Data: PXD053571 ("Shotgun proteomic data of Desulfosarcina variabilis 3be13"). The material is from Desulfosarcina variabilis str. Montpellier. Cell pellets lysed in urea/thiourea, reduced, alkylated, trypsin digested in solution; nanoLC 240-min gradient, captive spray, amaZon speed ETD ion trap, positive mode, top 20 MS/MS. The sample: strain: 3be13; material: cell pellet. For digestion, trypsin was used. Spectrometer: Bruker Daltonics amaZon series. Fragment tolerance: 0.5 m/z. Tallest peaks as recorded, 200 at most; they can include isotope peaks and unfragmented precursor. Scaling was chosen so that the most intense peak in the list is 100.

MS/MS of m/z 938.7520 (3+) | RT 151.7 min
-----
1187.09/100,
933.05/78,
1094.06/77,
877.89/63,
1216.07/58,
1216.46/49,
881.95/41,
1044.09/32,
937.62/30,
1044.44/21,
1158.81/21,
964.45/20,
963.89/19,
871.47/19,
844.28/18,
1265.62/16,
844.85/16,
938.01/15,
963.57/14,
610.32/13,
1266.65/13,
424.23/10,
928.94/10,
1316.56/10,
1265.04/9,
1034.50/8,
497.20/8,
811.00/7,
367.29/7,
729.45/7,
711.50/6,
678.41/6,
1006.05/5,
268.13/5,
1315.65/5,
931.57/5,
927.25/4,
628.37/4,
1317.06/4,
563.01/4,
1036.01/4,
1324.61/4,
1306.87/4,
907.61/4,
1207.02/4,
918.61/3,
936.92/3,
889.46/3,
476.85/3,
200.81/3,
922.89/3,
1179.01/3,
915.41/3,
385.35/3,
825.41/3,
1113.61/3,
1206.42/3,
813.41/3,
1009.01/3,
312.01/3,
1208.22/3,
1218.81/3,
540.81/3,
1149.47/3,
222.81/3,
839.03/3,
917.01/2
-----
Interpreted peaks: 200.81 [y3(2+)], 540.81 [y9(2+)], 678.41 [y11(2+)], 881.95 [y14(2+)], 963.89 [y15(2+)], 1094.06 [y17(2+)], 1158.81 [y18(2+)], 1187.09 [y19(2+)], 1265.04 [y21(2+)], 1315.65 [y22(2+)], 877.89 [y22(3+)], 385.35 [b4], 628.37 [b7], 729.45 [b8], 889.46 [b9], 268.13 [b3-H2O], 367.29 [b4-H2O], 424.23 [b5-H2O], 610.32 [b7-H2O], 871.47 [b9-H2O or y22-H2O(3+)]
Putative peptide: AITVGGETC(cam)YPFYQFEGEMPHKPR
Match confidence: confident, 99%
Mods: carbamidomethylation on C9 | Calculated mass: 2813.2942 Da | Backbone bonds with an ion: 12 of 23 | Neutral mass: 2813.234 Da | Residues whose order the peaks leave open: A1-I2, P11-Y13, Q14-F15, E16-H21, K22-R24